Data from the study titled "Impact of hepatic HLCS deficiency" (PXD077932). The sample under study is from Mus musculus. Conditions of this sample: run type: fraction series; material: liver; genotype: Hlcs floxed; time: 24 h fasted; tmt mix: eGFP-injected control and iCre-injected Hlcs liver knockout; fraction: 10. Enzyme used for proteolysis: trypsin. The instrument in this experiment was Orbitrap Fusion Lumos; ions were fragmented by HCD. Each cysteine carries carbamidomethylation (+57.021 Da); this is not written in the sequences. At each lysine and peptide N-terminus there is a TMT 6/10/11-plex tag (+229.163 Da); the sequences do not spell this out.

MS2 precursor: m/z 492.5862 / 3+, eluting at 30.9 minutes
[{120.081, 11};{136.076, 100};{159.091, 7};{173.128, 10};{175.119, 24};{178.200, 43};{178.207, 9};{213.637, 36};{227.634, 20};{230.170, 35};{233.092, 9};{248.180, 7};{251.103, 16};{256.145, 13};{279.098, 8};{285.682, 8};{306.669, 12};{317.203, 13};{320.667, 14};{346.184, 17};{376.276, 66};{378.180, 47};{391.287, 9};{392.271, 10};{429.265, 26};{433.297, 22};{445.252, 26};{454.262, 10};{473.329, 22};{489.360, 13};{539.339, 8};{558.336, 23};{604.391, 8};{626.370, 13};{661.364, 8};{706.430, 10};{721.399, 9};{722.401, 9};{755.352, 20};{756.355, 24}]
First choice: SHGQ[Deamidated]DYLVGNR
Reliability: 98%
Chemical formula: C60[13C]4H99N18[15N]O21
Calculated monoisotopic mass: 1474.7367 Da
Explained intensity: 50%
Backbone bonds with an ion: 9 of 10
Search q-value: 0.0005
Order not shown by the fragments: G9-N10
Fragment matches:
imm Y	136.08
y1+	175.12
b2++	227.63
tag ion	230.17
int DY-CO	251.10
b3++	256.15
int DY	279.10
b1+	317.20
b4++	320.67
y3+	346.18
b5++	378.18
y4+	445.25
b2+	454.26
y5+	558.34
y6+	721.40
b5+	755.35